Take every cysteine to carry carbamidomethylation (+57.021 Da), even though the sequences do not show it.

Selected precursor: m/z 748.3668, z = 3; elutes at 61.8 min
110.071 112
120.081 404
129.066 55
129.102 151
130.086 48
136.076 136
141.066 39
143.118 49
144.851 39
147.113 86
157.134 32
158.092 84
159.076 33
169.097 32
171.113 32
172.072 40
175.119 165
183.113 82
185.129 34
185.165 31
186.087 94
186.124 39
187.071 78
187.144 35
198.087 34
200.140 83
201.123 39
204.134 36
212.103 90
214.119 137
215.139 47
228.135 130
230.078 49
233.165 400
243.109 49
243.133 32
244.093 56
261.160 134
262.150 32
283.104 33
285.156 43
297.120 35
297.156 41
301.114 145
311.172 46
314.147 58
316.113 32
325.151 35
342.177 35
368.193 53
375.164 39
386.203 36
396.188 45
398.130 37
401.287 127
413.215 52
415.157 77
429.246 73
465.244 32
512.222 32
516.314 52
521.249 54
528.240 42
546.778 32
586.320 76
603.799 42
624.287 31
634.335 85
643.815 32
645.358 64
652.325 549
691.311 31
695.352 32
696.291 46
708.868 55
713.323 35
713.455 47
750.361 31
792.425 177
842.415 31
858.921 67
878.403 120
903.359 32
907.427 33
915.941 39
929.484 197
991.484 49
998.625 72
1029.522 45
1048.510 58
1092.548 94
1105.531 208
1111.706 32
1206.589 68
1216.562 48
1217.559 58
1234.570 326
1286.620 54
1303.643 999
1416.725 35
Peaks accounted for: 175.12 -> y1 | 401.29 -> y3 | 516.31 -> y4 | 645.36 -> y5 | 792.43 -> y6 | 929.48 -> y7 | 465.24 -> y7²⁺ | 1092.55 -> y8 | 546.78 -> y8²⁺ | 1206.59 -> y9 | 603.80 -> y9²⁺ | 1303.64 -> y10 | 652.33 -> y10²⁺ | 1416.73 -> y11 | 708.87 -> y11²⁺ | 858.92 -> y14²⁺ | 915.94 -> y15²⁺ | 129.07 -> b2 | 228.14 -> b3 | 342.18 -> b4 | 413.22 -> b5 | 713.32 -> b8 | 158.09 -> y1-NH3 | 1286.62 -> y10-NH3 | 643.82 -> y10-NH3²⁺ | 907.43 -> y15-NH3²⁺ | 325.15 -> b4-NH3 | 396.19 -> b5-NH3 | 696.29 -> b8-NH3 | 200.14 -> a3 | 143.12 -> internal AV-CO | 159.08 -> internal GE-CO | 171.11 -> internal AV | 172.07 -> internal NG | 186.09 -> internal NA | 186.12 -> internal VN-CO | 187.07 -> internal GE | 212.10 -> internal PN | 214.12 -> internal VN | 243.11 -> internal ANG | 244.09 -> internal EN | 283.10 -> internal NGE-H2O | 285.16 -> internal AVN | 301.11 -> internal NGE | 375.16 -> internal PNY | 415.16 -> internal NGEN | 512.22 -> internal PNYH | 110.07 -> immonium H | 120.08 -> immonium F | 136.08 -> immonium Y
Suggested sequence: GAVNANGENIPNYHFEDLIR, almost certain, 99%
Modified residues: none | Molecular formula: C98H147N29O32 | Intensity explained: 61% | Bonds covered: 16 of 19 | Observed mass: 2242.079 Da
Likely also present: FIEGGLEDLCVSR, 2+, precursor 747.87. Ions: 261.16 -> b2 | 262.15 -> y2 | 521.25 -> y4 | 634.34 -> y5 | 878.40 -> y7 | 991.48 -> y8 | 1048.51 -> y9 | 1105.53 -> y10 | 1234.57 -> y11

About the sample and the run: Digest: trypsin. Spectra from Orbitrap Exploris 480, fragmentation method HCD.